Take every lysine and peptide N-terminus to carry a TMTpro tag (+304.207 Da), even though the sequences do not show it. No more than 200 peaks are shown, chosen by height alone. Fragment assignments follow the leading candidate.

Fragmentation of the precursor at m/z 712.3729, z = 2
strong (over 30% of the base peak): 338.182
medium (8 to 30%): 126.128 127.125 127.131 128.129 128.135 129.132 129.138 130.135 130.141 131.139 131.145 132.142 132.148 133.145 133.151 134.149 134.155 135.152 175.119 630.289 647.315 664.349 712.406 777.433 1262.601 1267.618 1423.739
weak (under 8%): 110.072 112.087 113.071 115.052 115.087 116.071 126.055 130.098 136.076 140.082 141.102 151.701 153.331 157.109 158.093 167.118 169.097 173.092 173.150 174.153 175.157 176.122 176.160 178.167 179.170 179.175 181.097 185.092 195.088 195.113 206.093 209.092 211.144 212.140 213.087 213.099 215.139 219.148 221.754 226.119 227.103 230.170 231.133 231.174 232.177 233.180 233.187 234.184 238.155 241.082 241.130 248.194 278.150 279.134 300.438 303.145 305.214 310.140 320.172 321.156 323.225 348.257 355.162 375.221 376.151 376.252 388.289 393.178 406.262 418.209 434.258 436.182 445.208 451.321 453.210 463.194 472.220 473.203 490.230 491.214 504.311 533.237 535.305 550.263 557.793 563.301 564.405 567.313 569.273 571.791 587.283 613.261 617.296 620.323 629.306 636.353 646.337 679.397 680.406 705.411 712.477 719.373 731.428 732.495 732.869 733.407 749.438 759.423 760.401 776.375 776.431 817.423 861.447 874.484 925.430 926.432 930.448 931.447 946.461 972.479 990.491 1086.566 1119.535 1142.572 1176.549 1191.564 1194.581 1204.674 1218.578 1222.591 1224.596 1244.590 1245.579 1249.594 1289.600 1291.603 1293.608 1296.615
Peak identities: 175.119 = y(1) +R | 338.182 = y(2) +Y | 453.210 = y(3) +D | 550.263 = y(4) +P | 647.315 = y(5) +P | 760.401 = y(6) +I | 861.447 = y(7) +T | 990.491 = y(8) +E | 434.258 = b(1) +E | 563.301 = b(2) +E | 664.349 = b(3) +T | 777.433 = b(4) +I | 874.484 = b(5) +P | 1086.566 = b(7) +PD | 157.109 = y(1)-H2O | 158.093 = y(1)-NH3 | 320.172 = y(2)-H2O | 321.156 = y(2)-NH3 | 436.182 = y(3)-NH3 | 533.237 = y(4)-NH3 | 629.306 = y(5)-H2O | 630.289 = y(5)-NH3 | 972.479 = y(8)-H2O | 646.337 = b(3)-H2O | 759.423 = b(4)-H2O | 406.262 = a(1) | 535.305 = a(2) | 636.353 = a(3) | 749.438 = a(4) | 1423.739 = precursor | 167.118 = internal PP-CO | 185.092 = internal PD-CO | 195.113 = internal PP | 211.144 = internal IP | 213.087 = internal PD | 215.139 = internal TI | 310.140 = internal PPD | 376.151 = internal PDY | 473.203 = internal PPDY | 112.087 = R-NH3 immonium | 136.076 = Y immonium | 305.214 = whole tag | 126.128 = reporter ion | 127.125 = reporter ion | 127.131 = reporter ion | 128.129 = reporter ion | 128.135 = reporter ion | 129.132 = reporter ion | 129.138 = reporter ion | 130.135 = reporter ion | 130.141 = reporter ion | 131.139 = reporter ion | 131.145 = reporter ion | 132.142 = reporter ion | 132.148 = reporter ion | 133.145 = reporter ion | 133.151 = reporter ion | 134.149 = reporter ion | 134.155 = reporter ion | 135.152 = reporter ion | 176.122 = y(1) isotope
Interpretation: EETIPPDYR
Estimated probability: 99%
Modifications: only the fixed ones | Chemical formula: C57[13C]7H99N13[15N]2O21 | Calculated mass: 1422.7315 Da | Error: -0.2 ppm | Share of listed intensity explained: 82% | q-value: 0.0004 | Precursor neutral mass: 1422.731 Da | Order taken from the database: none

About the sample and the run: The sample comes from Homo sapiens. Proteins were subjected to digestion with trypsin. Recorded on Q Exactive HF-X. Fragment m/z values are singly charged equivalents where a charge could be assigned, and as recorded otherwise.